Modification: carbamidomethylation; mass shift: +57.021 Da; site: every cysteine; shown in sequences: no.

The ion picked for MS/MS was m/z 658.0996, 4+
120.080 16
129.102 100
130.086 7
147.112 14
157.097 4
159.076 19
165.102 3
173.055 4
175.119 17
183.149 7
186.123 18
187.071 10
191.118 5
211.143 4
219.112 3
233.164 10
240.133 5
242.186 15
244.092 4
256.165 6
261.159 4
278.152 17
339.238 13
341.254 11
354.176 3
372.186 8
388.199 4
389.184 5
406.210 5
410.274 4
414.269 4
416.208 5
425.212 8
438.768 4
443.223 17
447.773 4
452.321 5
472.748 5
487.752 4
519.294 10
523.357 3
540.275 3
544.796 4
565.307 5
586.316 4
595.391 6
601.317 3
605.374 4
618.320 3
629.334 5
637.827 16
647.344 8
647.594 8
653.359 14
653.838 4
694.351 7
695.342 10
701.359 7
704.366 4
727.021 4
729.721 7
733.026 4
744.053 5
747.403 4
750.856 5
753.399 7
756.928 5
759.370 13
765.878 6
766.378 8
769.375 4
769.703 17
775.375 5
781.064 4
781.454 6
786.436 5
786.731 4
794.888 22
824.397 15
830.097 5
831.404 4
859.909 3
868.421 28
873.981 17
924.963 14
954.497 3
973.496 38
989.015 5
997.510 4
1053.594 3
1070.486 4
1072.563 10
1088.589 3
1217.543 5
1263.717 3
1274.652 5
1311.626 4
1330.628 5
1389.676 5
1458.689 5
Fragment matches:
ion	m/z
y1	147.112
y2	278.152
y3	406.210
y4	519.294
y6	747.403
y9	1088.589
y9²⁺	544.796
y11	1274.652
y11²⁺	637.827
y12	1389.676
y12²⁺	695.342
y13²⁺	759.370
y14²⁺	794.888
y15²⁺	868.421
y16²⁺	924.963
y17²⁺	989.015
y19³⁺	729.721
y20³⁺	753.399
b2	187.071
b3	244.092
b4	372.186
b5	443.223
b6	540.275
b7	653.359
b8	781.454
b8³⁺	261.159
b9²⁺	447.773
b20³⁺	704.366
y1-H2O	129.102
y1-NH3	130.086
y3-H2O	388.199
y3-NH3	389.184
y13-NH3²⁺	750.856
y15-NH3²⁺	859.909
b4-H2O	354.176
b5-H2O	425.212
b9-H2O²⁺	438.768
a2	159.076
p-NH3⁴⁺	653.838
int. PLK	339.238
int. KAPL	410.274
int. PLKI	452.321
imm F	120.080
Suggested sequence: DAGKAPLKIFAQDGEGQRIDIQMK (firm)
PTMs: none; Molecular formula: C114H189N33O36S; Share of listed intensity explained: 54%; Cleavages seen: 18 of 23; Protein: Filamin-B (FLNB, O75369); Position in protein: 674-697; Species: Homo sapiens; Observed mass: 2628.369 Da; Residues the ladder does not order: D1-A2, G14-E15, G16-R18, I19-D20

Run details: The sample was prepared from Homo sapiens. The sample: clinical group: histologically normal; time: fetal; material: testis; extract: basic reversed-phase peptide fractionation; method: basic reversed-phase fractionation, LTQ Orbitrap Elite; fraction: 29. Proteins were subjected to digestion with trypsin. Ions fragmented via HCD.